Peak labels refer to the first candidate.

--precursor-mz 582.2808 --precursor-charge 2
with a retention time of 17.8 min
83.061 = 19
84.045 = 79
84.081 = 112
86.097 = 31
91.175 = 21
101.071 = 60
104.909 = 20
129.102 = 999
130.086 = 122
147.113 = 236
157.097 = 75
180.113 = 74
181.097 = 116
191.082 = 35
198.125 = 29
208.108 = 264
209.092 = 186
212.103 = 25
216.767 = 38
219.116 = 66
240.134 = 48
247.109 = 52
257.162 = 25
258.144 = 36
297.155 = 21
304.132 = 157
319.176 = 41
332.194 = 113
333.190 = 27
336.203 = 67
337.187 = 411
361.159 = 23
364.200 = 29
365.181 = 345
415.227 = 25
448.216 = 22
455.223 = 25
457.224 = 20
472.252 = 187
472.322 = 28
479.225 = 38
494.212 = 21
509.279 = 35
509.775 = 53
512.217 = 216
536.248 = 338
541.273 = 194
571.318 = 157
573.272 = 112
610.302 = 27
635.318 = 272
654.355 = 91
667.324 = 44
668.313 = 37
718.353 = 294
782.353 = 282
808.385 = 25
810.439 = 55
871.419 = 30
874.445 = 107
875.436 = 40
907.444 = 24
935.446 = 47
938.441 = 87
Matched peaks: y1 +K 147.11 | y3 +GQ 332.19 | y4 +M(+15.99) 479.23 | y5 +G 536.25 | y6 +V 635.32 | y7 +M(+15.99) 782.35 | y9 +GV 938.44 | y1-H2O 129.10 | y1-NH3 130.09 | y2-H2O 257.16 | y2-NH3 258.14 | y4-CH4SO 415.23 | y5-CH4SO 472.25 | y6-CH4SO 571.32 | y7-CH4SO 718.35 | y9-CH4SO 874.45 | b2-H2O 208.11 | b2-NH3 209.09 | b4-H2O 364.20 | b4-NH3 365.18 | b5-NH3 512.22 | b6-H2O 610.30 | b7-H2O 667.32 | b7-NH3 668.31 | a1 101.07 | a2 198.13 | precursor-H2O++ 573.27 | internal GV 157.10 | internal VM(+15.99)-CO 219.12 | internal VM(+15.99) 247.11 | internal GVM(+15.99) 304.13 | imm Q-NH3 84.05 | imm K-NH3 84.08
ID: QPGVM(+15.99)VGM(+15.99)GQK
Match probability: 99%
Molecular formula: C47H82N14O16S2
Precursor mass error: -0.4 ppm
Cleavages seen: 7 of 10
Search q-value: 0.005
Protein match: Actin (PANT1444_LOCUS18605, A0A6T7U5C1)
Position in protein: 41-51
Neutral mass: 1162.547 Da

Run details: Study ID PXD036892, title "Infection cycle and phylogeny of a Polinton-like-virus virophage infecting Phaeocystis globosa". Sample conditions: method: Q Exactive HF. Cleavage enzyme: trypsin. The method of fragmentation was HCD.